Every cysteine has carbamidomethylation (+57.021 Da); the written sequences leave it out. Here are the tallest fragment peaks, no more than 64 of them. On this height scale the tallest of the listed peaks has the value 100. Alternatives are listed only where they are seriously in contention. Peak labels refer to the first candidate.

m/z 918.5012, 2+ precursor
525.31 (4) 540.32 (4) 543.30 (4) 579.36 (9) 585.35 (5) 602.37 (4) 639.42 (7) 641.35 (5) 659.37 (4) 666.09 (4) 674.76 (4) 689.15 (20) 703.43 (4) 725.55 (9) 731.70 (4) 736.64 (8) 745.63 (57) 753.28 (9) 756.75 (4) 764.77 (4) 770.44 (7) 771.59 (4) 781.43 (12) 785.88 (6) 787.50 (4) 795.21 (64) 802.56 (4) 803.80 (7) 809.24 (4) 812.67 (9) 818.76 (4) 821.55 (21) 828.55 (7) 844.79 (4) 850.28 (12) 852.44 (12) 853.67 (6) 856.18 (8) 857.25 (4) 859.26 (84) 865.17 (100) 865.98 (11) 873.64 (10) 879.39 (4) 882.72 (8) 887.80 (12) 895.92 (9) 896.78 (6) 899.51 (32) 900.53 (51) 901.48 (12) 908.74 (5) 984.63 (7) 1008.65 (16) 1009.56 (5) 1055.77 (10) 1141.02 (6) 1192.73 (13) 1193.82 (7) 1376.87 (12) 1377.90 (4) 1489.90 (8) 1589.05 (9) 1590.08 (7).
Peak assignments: 731.70 is y7, 828.55 is y8, 984.63 is y9, 1055.77 is y10, 1192.73 is y11, 725.55 is y14^2, 818.76 is y16^2, 781.43 is b8, 852.44 is b9, 1008.65 is b10, 1376.87 is b14, 689.15 is b14^2, 1489.90 is b15, 745.63 is b15^2, 1589.05 is b16, 795.21 is b16^2, 859.26 is b17^2, 1009.56 is b10 iso1, 1193.82 is y11 iso1, 1377.90 is b14 iso1, 1590.08 is b16 iso1
Match: VTADSGIHARPATVLVQT (confidence 0.99)
PTMs: none; Chemical formula: C79H134N24O26; Bond coverage: 11 of 17; Precursor neutral mass: 1834.988 Da; Cleavage: one end was not made by the enzyme; Order not fixed by the main ion series: V1-T2, A3-D4, S5-I7, A12-V14

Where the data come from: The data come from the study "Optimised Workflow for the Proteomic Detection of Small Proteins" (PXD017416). The sample was sourced from Bacillus subtilis subsp. subtilis str. 168. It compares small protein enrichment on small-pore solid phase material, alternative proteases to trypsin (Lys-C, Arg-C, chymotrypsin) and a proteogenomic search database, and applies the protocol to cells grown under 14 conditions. The digestion used trypsin. Fragmentation = CID. The fragment scans are low resolution (about ±0.5 m/z).